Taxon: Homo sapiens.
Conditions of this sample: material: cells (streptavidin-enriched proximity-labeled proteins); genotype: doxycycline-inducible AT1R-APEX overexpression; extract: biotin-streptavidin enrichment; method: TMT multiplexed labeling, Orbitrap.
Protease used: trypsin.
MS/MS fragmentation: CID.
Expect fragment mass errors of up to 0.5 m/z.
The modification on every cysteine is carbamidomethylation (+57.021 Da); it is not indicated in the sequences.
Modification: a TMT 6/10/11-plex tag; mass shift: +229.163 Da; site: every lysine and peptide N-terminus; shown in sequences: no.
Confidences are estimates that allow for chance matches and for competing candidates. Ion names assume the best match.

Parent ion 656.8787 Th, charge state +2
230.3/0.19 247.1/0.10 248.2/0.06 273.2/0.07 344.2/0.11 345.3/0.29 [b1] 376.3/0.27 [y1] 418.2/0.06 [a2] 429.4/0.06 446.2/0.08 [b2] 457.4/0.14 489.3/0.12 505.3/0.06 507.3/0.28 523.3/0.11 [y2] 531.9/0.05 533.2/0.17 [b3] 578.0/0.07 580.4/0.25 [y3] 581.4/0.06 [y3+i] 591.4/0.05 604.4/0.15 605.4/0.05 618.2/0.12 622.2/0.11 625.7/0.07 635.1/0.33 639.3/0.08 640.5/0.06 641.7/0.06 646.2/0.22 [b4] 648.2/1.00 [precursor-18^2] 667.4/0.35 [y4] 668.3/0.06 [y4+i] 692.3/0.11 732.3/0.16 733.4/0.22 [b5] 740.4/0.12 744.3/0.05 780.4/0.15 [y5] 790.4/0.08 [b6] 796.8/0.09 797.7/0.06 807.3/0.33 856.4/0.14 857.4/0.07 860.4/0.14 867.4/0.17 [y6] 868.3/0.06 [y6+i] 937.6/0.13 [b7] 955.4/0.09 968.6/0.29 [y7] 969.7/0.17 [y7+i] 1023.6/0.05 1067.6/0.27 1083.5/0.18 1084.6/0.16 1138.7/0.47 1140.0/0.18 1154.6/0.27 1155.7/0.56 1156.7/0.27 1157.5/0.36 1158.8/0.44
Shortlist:
1) DTSLSGFK, 0.99
PTMs: only the fixed ones | Calculated monoisotopic mass: 1311.7440 Da | Precursor mass error: -0.9 ppm | Share of listed intensity explained: 37% | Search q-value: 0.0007 | Species: Homo sapiens | Residues whose order the peaks leave open: none